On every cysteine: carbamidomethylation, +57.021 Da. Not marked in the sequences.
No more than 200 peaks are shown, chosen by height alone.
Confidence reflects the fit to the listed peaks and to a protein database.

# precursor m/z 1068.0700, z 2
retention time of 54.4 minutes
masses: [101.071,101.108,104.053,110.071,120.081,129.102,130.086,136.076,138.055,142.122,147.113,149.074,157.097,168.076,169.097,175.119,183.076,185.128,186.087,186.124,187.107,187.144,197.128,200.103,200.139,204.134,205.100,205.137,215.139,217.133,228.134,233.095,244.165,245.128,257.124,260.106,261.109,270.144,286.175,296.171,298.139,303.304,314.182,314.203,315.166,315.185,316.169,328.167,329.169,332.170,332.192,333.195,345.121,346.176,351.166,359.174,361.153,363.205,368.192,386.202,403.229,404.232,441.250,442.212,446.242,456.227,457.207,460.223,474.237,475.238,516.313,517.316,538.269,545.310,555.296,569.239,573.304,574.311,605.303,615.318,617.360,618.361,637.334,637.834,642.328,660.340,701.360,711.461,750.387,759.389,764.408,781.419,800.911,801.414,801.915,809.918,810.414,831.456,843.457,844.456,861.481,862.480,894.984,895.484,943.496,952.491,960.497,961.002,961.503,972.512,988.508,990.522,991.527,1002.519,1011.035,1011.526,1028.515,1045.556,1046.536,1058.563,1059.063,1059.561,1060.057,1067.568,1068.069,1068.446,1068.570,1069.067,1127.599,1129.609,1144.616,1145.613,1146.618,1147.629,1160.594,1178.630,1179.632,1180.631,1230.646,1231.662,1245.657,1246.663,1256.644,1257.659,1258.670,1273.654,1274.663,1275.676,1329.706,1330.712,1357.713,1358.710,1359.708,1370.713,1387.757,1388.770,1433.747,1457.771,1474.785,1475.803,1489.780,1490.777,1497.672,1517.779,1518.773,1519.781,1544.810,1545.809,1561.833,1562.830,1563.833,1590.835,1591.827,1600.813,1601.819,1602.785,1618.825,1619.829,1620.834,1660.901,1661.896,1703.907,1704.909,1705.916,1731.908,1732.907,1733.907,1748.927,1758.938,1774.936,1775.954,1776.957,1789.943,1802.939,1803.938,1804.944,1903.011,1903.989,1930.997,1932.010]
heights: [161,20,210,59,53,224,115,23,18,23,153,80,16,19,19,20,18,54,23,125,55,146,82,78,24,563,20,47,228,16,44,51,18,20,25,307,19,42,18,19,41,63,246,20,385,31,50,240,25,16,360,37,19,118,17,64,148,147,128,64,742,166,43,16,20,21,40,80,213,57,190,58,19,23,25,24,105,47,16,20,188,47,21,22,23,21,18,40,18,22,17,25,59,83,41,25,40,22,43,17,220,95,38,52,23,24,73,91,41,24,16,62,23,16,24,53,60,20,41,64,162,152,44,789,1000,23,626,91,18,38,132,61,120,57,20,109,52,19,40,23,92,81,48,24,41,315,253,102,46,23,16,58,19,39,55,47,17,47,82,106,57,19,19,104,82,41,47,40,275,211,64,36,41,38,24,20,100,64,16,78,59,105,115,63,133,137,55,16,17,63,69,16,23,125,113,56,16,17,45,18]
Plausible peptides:
1. LTMQVSSLQREPFTIAQGK isolated at M+1, 90%
Calculated monoisotopic mass: 2133.1252 Da
Intensity explained: 87%
Protein: Protein DEK (DEK, P35659)
Position in protein: 66-84
Precursor neutral mass: 2134.125 Da (M+1 peak)
Order not fixed by the main ion series: L8-Q9
Marked peaks:
- imm. Q, 101.071
- imm. K, 101.108
- imm. M, 104.053
- imm. F, 120.081
- y1-H2O, 129.102
- y1-NH3, 130.086
- y1, 147.113
- int IA, 185.128
- int QG, 186.087
- y2-H2O, 186.124
- y2-NH3, 187.107
- a2, 187.144
- b2-H2O, 197.128
- int AQ, 200.103
- int QV-CO, 200.139
- y2, 204.134
- int TM-CO, 205.100
- y2 13C, 205.137
- b2, 215.139
- int PF-CO, 217.133
- int QV, 228.134
- int TM, 233.095
- int PF, 245.128
- int AQG, 257.124
- int MQ, 260.106
- int MQ 13C, 261.109
- int TIA, 286.175
- y3-H2O, 314.182
- y3-NH3, 315.166
- y3-H2O 13C, 315.185
- y3-NH3 13C, 316.169
- b3-H2O, 328.167
- b3-H2O 13C, 329.169
- y3, 332.192
- y3 13C, 333.195
- b3, 346.176
- int MQV, 359.174
- int TMQ, 361.153
- y4-NH3, 386.202
- y4, 403.229
- y4 13C, 404.232
- a4, 446.242
- b4-H2O, 456.227
- b4-NH3, 457.207
- int TMQV, 460.223
- b4, 474.237
- b4 13C, 475.238
- y5, 516.313
- y5 13C, 517.316
- a5, 545.310
- b5-H2O, 555.296
- b5, 573.304
- b5 13C, 574.311
- y6, 617.360
- y6 13C, 618.361
- b11²⁺, 637.334
- b11²⁺ 13C, 637.834
- b6-H2O, 642.328
- b6, 660.340
- b13-H2O²⁺, 750.387
- b13²⁺, 759.389
- y14²⁺, 781.419
- b14-H2O²⁺, 800.911
- b14-H2O²⁺ 13C, 801.414
- b14-H2O²⁺ 13C2, 801.915
- b14²⁺, 809.918
- b14²⁺ 13C, 810.414
- y8, 861.481
- y8 13C, 862.480
- y16²⁺, 894.984
- y16²⁺ 13C, 895.484
- y17²⁺, 960.497
- y17²⁺ 13C, 961.002
- y17²⁺ 13C2, 961.503
- y9-H2O, 972.512
- b9, 988.508
- y9, 990.522
- y9 13C, 991.527
- y18-NH3²⁺, 1002.519
- y18²⁺, 1011.035
- prec-H2O²⁺, 1058.563
- prec-NH3²⁺, 1059.063
- prec-NH3²⁺ 13C, 1059.561
- prec-NH3²⁺ 13C2, 1060.057
- prec²⁺, 1067.568
- prec²⁺ 13C, 1068.069
- prec²⁺ 13C2, 1068.570
- prec²⁺ 13C3, 1069.067
- b10-NH3, 1127.599
- y10-NH3, 1129.609
- b10, 1144.616
- b10 13C, 1145.613
- y10, 1146.618
- y10 13C, 1147.629
- a11, 1245.657
- a11 13C, 1246.663
- b11, 1273.654
- b11 13C, 1274.663
- b11 13C2, 1275.676
- b12, 1370.713
- y12, 1387.757
- y12 13C, 1388.770
- y13-NH3, 1457.771
- y13, 1474.785
- a13, 1489.780
- a13 13C, 1490.777
- b13, 1517.779
- b13 13C, 1518.773
- b13 13C2, 1519.781
- y14-NH3, 1544.810
- y14-NH3 13C, 1545.809
- y14, 1561.833
- y14 13C, 1562.830
- y14 13C2, 1563.833
- a14, 1590.835
- a14 13C, 1591.827
- b14-H2O, 1600.813
- b14-H2O 13C, 1601.819
- b14, 1618.825
- b14 13C, 1619.829
- b14 13C2, 1620.834
- y15, 1660.901
- y15 13C, 1661.896
- a15, 1703.907
- a15 13C, 1704.909
- a15 13C2, 1705.916
- b15, 1731.908
- b15 13C, 1732.907
- b15 13C2, 1733.907
- b16, 1802.939
- b16 13C, 1803.938
- b16 13C2, 1804.944
- a17, 1903.011
- b17, 1930.997
- b17 13C, 1932.010

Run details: The sample was prepared from Homo sapiens. Sample details: strain: HEK293; material: cells; extract: total proteome; method: SILAC labelling; fraction: 07. Protease used: trypsin. Fragmentation used: HCD.